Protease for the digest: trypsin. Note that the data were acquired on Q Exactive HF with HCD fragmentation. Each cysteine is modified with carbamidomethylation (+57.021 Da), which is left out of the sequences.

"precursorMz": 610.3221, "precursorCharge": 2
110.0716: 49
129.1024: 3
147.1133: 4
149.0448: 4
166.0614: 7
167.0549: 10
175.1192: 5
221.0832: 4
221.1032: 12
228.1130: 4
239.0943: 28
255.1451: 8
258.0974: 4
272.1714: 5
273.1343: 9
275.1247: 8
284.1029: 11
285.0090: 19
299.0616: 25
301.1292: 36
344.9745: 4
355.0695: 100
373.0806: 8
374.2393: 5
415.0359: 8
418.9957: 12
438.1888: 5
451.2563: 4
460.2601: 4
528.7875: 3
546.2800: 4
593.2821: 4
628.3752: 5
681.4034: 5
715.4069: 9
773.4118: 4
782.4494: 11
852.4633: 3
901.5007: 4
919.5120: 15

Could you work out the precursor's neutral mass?
By the relation M = (m/z − 1.00728) × 2, M is 1218.630 Da.

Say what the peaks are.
{"y1 +K": 147.11, "y4 +GGI": 374.24, "y7 +GHI": 681.40, "y8 +T": 782.45, "y9 +H": 919.51, "y9++": 460.26, "y10++ +H": 528.79, "b2 +YH": 301.13, "b3 +H": 438.19, "y1-H2O": 129.10, "y9-H2O": 901.50, "y9-H2O++": 451.26, "a2": 273.13, "immonium H": 110.07}

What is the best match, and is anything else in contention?
YHHTGHIGGIK (0.99)

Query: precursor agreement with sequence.
Referenced to the computed m/z of 610.3202, the error is +3.2 ppm.

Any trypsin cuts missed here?
None were missed.